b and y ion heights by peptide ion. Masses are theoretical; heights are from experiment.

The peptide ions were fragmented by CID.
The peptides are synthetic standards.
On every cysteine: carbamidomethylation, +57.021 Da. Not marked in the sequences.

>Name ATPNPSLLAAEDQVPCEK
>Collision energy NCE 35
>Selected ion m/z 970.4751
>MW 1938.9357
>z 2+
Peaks
1793.837 ... 1 (b17)
1767.858 ... 1 (y16)
1670.805 ... 1 (y15)
1664.795 ... 1 (b16)
1556.762 ... 8 (y14)
1504.764 ... 1 (b15)
1459.710 ... 1 (y13)
1407.711 ... 30 (b14)
1372.678 ... 3 (y12)
1308.643 ... 3 (b13)
1259.594 ... 12 (y11)
1180.584 ... 2 (b12)
1146.510 ... 15 (y10)
1075.472 ... 13 (y9)
1065.557 ... 3 (b11)
1004.435 ... 8 (y8)
936.515 ... 3 (b10)
934.957 ... 1 (y17 2+)
884.433 ... 100 (y16 2+)
875.393 ... 11 (y7)
865.478 ... 8 (b9)
794.441 ... 3 (b8)
778.885 ... 9 (y14 2+)
760.366 ... 4 (y6)
730.359 ... 1 (y13 2+)
681.357 ... 3 (b7)
632.307 ... 4 (y5)
630.300 ... 1 (y11 2+)
573.758 ... 1 (y10 2+)
568.273 ... 1 (b6)
538.240 ... 1 (y9 2+)
533.239 ... 50 (y4)
481.241 ... 1 (b5)
436.186 ... 2 (y3)
384.188 ... 1 (b4)
276.155 ... 1 (y2)

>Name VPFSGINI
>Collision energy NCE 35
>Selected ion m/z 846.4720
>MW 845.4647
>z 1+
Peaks
747.404 ... 50 (y7)
715.377 ... 74 (b7)
650.351 ... 14 (y6)
601.334 ... 100 (b6)
503.282 ... 20 (y5)
488.250 ... 15 (b5)
431.229 ... 12 (b4)
416.250 ... 1 (y4)
359.229 ... 2 (y3)
344.197 ... 6 (b3)
246.145 ... 2 (y2)

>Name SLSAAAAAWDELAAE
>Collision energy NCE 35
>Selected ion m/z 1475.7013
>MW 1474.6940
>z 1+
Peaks
1388.669 ... 3 (y14)
1328.648 ... 100 (b14)
1275.585 ... 4 (y13)
1257.611 ... 64 (b13)
1188.553 ... 2 (y12)
1186.574 ... 34 (b12)
1117.516 ... 2 (y11)
1073.490 ... 13 (b11)
1046.479 ... 5 (y10)
975.442 ... 3 (y9)
944.447 ... 8 (b10)
904.405 ... 7 (y8)
833.368 ... 9 (y7)
829.420 ... 8 (b9)
647.288 ... 1 (y6)
643.341 ... 6 (b8)
572.304 ... 2 (b7)
501.267 ... 1 (b6)
430.230 ... 1 (b5)

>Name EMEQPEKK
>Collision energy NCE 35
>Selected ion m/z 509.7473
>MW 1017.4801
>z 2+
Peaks
889.445 ... 1 (y7)
872.382 ... 2 (b7)
758.404 ... 5 (y6)
744.287 ... 7 (b6)
629.362 ... 3 (y5)
615.244 ... 1 (b5)
518.192 ... 1 (b4)
501.303 ... 100 (y4)
445.226 ... 8 (y7 2+)
436.695 ... 1 (b7 2+)
404.250 ... 2 (y3)
390.133 ... 1 (b3)
379.706 ... 1 (y6 2+)
315.184 ... 1 (y5 2+)
275.208 ... 9 (y2)
261.090 ... 1 (b2)
251.155 ... 1 (y4 2+)
147.113 ... 1 (y1)

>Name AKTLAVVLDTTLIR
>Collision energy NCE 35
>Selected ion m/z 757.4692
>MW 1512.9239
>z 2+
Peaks
1339.820 ... 8 (b13)
1314.799 ... 30 (y12)
1226.735 ... 4 (b12)
1213.751 ... 20 (y11)
1113.651 ... 5 (b11)
1100.667 ... 45 (y10)
1029.630 ... 66 (y9)
1012.604 ... 5 (b10)
930.562 ... 100 (y8)
911.556 ... 16 (b9)
831.493 ... 71 (y7)
796.529 ... 28 (b8)
721.951 ... 5 (y13 2+)
718.409 ... 52 (y6)
683.445 ... 36 (b7)
670.413 ... 1 (b13 2+)
613.871 ... 3 (b12 2+)
607.379 ... 1 (y11 2+)
603.382 ... 26 (y5)
584.377 ... 36 (b6)
557.329 ... 2 (b11 2+)
550.837 ... 1 (y10 2+)
515.319 ... 1 (y9 2+)
506.806 ... 1 (b10 2+)
502.335 ... 8 (y4)
485.308 ... 12 (b5)
465.785 ... 1 (y8 2+)
456.282 ... 3 (b9 2+)
416.250 ... 1 (y7 2+)
414.271 ... 7 (b4)
401.287 ... 6 (y3)
342.226 ... 1 (b7 2+)
301.187 ... 3 (b3)
288.203 ... 4 (y2)